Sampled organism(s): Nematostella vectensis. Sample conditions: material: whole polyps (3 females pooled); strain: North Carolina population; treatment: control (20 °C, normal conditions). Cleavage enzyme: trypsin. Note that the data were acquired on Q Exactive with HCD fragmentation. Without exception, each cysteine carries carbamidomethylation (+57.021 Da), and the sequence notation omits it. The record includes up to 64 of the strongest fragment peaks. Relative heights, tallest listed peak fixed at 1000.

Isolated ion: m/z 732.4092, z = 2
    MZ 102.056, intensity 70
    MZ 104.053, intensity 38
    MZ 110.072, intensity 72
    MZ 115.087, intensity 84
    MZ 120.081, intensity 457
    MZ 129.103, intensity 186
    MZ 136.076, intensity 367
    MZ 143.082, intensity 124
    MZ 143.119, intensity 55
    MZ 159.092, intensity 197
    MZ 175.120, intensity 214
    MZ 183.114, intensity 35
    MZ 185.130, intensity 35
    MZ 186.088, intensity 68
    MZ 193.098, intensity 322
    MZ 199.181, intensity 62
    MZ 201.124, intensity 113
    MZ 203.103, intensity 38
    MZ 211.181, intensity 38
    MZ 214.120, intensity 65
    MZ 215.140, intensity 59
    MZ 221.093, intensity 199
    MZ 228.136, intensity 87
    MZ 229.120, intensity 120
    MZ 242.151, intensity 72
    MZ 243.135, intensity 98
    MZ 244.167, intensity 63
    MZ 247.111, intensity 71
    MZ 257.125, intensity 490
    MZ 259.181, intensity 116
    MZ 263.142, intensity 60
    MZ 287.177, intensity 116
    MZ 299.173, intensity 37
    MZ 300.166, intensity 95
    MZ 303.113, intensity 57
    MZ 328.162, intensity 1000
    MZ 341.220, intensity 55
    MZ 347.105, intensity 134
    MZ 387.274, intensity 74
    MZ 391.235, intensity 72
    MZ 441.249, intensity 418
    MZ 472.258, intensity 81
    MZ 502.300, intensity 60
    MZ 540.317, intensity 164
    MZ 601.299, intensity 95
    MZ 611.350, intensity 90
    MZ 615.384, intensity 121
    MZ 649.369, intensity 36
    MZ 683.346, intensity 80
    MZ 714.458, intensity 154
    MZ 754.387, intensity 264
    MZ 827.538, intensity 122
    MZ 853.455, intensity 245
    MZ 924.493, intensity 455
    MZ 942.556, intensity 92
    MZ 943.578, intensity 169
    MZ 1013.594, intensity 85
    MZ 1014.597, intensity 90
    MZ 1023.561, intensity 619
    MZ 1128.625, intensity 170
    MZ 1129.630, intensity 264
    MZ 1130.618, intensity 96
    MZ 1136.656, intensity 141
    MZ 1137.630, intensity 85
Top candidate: (+43.01)-VNAIVAVAEELHR
Estimated confidence: highly likely, 90%
Modified residues: carbamylation on the N-terminus | Chemical formula: C63H106N20O20 | Monoisotopic mass: 1462.7892 Da | Protein: Spectrin beta chain (NEMVEDRAFT_v1g165235, A7S1C0) | Organism: Nematostella vectensis | Order taken from the database: E9-H12
Annotation: Imm-E 102.06, Imm-H 110.07, a1 115.09, b1 143.08, y1 175.12, int. AI 185.13, int. NA 186.09, int. EL-CO 215.14, int. AVA 242.15, int. EL 243.14, b2 257.13, int. NAI 299.17, a3 300.17, b3 328.16, int. VAVA 341.22, b4 441.25, b5 540.32, b6 611.35, y5 683.35, y6 754.39, y7 853.46, y8 924.49, y9 1023.56, y10 1136.66